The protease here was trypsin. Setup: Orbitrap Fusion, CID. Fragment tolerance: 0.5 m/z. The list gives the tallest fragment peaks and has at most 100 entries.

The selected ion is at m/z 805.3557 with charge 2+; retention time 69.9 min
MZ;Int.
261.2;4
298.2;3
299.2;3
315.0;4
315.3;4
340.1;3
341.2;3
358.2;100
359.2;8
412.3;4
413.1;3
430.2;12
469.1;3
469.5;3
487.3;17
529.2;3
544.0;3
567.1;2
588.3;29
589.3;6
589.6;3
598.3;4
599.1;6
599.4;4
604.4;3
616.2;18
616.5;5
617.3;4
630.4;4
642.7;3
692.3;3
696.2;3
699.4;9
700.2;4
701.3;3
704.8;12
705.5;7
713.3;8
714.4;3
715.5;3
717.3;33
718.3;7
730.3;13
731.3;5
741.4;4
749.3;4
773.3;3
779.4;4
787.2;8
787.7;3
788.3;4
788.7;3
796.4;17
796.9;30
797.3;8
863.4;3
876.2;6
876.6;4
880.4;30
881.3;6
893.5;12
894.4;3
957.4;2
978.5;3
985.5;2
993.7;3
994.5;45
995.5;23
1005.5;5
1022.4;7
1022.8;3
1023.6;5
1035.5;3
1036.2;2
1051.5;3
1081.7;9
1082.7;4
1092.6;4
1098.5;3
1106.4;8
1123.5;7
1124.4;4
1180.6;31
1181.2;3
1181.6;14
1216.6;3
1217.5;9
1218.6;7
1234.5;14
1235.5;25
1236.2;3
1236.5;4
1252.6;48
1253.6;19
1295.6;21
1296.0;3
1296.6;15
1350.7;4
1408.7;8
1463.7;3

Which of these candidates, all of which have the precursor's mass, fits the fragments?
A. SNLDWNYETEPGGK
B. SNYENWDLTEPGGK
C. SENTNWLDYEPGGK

SNLDWNYETEPGGK, candidate A. The b and y ion matches total 20 for A, 11 for B and 7 for C.

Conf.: 0.99
Peak assignments: [(261.2, "y3"), (298.2, "b3-NH3"), (315.3, "b3"), (341.2, "y4-NH3"), (358.2, "y4"), (412.3, "b4-H2O"), (430.2, "b4"), (487.3, "y5"), (588.3, "y6"), (589.3, "y6 M+1"), (598.3, "b5-H2O"), (599.4, "b5-NH3"), (616.2, "b5"), (699.4, "y7-H2O"), (704.8, "y12 2+"), (713.3, "b6-NH3"), (714.4, "b6-NH3 M+1"), (717.3, "y7"), (718.3, "y7 M+1"), (730.3, "b6"), (731.3, "b6 M+1"), (796.4, "precursor-H2O 2+"), (863.4, "y8-NH3"), (880.4, "y8"), (881.3, "y8 M+1"), (893.5, "b7"), (894.4, "b7 M+1"), (994.5, "y9"), (995.5, "y9 M+1"), (1005.5, "b8-NH3"), (1022.4, "b8"), (1106.4, "b9-NH3"), (1123.5, "b9"), (1124.4, "b9 M+1"), (1180.6, "y10"), (1234.5, "b10-H2O"), (1235.5, "b10-NH3"), (1252.6, "b10"), (1253.6, "b10 M+1"), (1295.6, "y11"), (1408.7, "y12"), (1463.7, "b13")]